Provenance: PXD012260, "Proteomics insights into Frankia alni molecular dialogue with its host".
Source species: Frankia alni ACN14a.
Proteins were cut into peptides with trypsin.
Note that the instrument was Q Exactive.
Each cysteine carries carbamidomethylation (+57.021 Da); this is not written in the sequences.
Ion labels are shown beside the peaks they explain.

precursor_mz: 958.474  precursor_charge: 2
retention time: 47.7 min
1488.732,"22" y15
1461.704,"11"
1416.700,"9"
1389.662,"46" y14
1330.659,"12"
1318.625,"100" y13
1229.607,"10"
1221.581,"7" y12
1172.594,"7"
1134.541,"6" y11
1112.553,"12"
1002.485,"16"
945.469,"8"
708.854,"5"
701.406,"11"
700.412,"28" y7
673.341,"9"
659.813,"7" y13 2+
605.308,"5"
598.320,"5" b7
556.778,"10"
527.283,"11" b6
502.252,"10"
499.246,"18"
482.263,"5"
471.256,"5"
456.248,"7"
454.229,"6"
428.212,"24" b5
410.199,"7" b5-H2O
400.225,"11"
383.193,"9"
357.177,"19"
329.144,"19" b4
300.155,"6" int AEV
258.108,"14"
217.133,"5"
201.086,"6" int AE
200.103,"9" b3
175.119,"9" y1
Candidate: AGAEVVAPSGMMDGQVGAIR (90%)
Modifications: none
Chemical formula: C79H134N24O27S2
Share of listed intensity explained: 57%
Bonds covered: 9 of 19
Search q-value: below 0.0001
Protein: Delta-aminolevulinic acid dehydratase (hemB, Q0RS14)
Protein's organism: Frankia alni
Measured neutral mass: 1914.933 Da
Likely interfering peptide: ADAVVMTGGLGPTQDDLTR [z=2] - b3 258.108, b4 357.177, b5 456.248, y8 945.469, y9 1002.485, y11 1172.594, y12 1229.607, y13 1330.659, y14 1461.704